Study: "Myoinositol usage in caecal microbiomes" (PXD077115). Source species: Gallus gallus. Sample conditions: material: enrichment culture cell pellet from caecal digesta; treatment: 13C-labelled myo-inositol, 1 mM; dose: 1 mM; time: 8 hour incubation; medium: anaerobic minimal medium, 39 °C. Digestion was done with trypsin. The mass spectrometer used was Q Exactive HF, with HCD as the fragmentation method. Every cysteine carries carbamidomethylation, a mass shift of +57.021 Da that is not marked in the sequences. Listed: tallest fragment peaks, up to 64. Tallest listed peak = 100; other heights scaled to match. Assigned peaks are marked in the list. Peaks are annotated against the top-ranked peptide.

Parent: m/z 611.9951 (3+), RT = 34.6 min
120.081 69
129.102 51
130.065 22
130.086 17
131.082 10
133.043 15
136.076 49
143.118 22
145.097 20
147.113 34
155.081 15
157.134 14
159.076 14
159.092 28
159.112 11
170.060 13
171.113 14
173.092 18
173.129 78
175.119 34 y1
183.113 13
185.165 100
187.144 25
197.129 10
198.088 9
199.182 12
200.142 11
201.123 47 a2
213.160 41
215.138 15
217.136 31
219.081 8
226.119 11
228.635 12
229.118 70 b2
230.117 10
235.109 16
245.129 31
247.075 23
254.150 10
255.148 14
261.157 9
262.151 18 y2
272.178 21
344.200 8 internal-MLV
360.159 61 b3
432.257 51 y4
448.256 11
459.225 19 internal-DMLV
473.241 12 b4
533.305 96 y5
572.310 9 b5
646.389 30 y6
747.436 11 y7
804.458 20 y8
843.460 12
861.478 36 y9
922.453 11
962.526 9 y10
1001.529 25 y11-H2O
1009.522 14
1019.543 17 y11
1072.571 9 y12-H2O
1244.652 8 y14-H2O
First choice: IDMLVATAGTGGTITGISR, probability 99%
Monoisotopic mass: 1832.9666 Da | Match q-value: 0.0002 | Protein match: Cystathionine beta-synthase (CBS, A0A8V0Y6C9) | Residues: 276-294 | Residues the ladder does not order: I1-D2, A6-A8, G16-I17